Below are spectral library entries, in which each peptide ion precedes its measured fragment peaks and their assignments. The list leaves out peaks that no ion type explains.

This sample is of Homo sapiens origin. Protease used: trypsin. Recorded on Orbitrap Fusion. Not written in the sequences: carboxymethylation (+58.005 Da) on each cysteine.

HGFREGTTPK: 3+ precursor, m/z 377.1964
(110.071 : 100.00) immonium H
(112.087 : 2.28) immonium R-NH3
(120.081 : 9.62) immonium F
(129.102 : 37.94) y1-H2O+
(130.086 : 10.94) y1-NH3+
(147.113 : 13.51) y1+
(167.093 : 3.87) a2+
(195.088 : 13.55) b2+
(226.155 : 7.60) y2-H2O+
(244.166 : 16.83) y2+
(300.158 : 3.02) int TTP
(314.156 : 2.16) b5++
(324.147 : 2.71) b3-H2O+
(333.660 : 3.26) b6-H2O++
(342.158 : 2.40) b3+
(342.666 : 6.20) b6++
(357.179 : 4.03) int GTTP
(384.184 : 9.75) b7-H2O++
(393.191 : 14.42) b7++
(434.709 : 9.81) b8-H2O++
(443.714 : 8.45) b8++
(481.233 : 3.29) b4-NH3+
(496.764 : 2.64) y9++
(757.379 : 3.94) a7+
(767.364 : 9.89) b7-H2O+
(785.374 : 3.66) b7+
(868.407 : 2.61) b8-H2O+
Assignment confidence: high, 99%